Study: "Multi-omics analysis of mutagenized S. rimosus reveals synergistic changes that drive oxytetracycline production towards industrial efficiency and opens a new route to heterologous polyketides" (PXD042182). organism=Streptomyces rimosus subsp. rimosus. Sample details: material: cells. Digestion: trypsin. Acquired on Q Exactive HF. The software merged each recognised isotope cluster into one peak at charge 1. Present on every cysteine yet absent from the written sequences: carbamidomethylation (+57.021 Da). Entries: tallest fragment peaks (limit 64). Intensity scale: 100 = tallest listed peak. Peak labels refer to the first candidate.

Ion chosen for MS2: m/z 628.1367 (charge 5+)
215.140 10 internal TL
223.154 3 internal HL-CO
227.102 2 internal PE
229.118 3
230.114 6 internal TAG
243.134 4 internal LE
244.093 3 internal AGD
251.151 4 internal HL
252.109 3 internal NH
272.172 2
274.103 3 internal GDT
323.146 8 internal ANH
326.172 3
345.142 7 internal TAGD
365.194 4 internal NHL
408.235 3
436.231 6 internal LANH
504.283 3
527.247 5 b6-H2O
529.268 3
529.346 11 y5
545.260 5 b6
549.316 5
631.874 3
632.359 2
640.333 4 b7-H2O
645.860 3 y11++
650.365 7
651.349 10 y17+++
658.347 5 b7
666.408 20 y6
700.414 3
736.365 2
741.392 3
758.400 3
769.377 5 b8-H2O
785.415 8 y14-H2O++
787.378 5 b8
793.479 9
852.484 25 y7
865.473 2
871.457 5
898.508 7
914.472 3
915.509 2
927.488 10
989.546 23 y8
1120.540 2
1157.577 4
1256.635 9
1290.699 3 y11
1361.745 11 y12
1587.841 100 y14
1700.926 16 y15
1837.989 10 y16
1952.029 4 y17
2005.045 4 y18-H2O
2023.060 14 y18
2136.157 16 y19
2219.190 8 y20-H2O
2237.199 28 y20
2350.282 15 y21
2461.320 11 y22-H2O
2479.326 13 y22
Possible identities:
1. VTAGDTLELTLANHLPEATSLHWHGLALR - almost certain, 99%
Modifications: none
Chemical formula: C140H222N40O42
Monoisotopic mass: 3135.6465 Da
Protein: Copper resistance protein A (copA4, A0ABY3Z7Q8)
Residues: 104-132
Organism: Streptomyces rimosus
Observed mass: 3135.647 Da
Order not shown by the fragments: V1-T6, P16-E17, T19-L21, G25-R29